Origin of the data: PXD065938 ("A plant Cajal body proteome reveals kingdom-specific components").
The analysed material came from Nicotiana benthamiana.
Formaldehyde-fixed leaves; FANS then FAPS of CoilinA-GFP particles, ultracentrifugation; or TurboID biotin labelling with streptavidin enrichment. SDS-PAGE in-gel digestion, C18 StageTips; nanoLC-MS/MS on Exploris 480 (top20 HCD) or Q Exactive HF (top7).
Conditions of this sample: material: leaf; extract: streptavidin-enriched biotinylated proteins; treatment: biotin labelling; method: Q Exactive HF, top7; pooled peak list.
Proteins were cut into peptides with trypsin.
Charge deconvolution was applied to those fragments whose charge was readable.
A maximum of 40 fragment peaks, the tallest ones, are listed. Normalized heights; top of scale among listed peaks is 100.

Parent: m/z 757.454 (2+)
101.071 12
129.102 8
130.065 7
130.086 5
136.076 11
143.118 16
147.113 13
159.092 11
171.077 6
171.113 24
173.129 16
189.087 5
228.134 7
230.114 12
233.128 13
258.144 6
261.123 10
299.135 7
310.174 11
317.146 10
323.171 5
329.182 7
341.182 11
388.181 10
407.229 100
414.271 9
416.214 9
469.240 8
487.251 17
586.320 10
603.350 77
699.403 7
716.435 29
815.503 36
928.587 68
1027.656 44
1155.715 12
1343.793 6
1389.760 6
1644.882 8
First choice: VASTQVIVIPVPYK (confidence 99%)
Modifications: none | Chemical formula: C72H120N16O19 | Monoisotopic mass: 1512.8916 Da | Matched intensity: 91% | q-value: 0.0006 | Neutral mass: 1512.893 Da | Order not shown by the fragments: V1-A2, P10-V11
Interpreted peaks:
101.071 12 imm(Q)
129.102 8 y1-H2O
130.065 7 ?
130.086 5 y1-NH3
136.076 11 imm(Y)
143.118 16 a2
147.113 13 y1
159.092 11 ?
171.077 6 int. ST-H2O
171.113 24 b2
173.129 16 ?
189.087 5 int. ST
228.134 7 int. QV
230.114 12 int. TQ
233.128 13 int. PY-CO
258.144 6 b3
261.123 10 int. PY
299.135 7 int. STQ-H2O
310.174 11 y2
317.146 10 int. STQ
323.171 5 ?
329.182 7 int. TQV
341.182 11 b4-H2O
388.181 10 int. ASTQ
407.229 100 y3
414.271 9 ?
416.214 9 int. STQV
469.240 8 b5-H2O
487.251 17 b5
586.320 10 b6
603.350 77 y5
699.403 7 b7
716.435 29 y6
815.503 36 y7
928.587 68 y8
1027.656 44 y9
1155.715 12 y10
1343.793 6 y12
1389.760 6 ?
1644.882 8 ?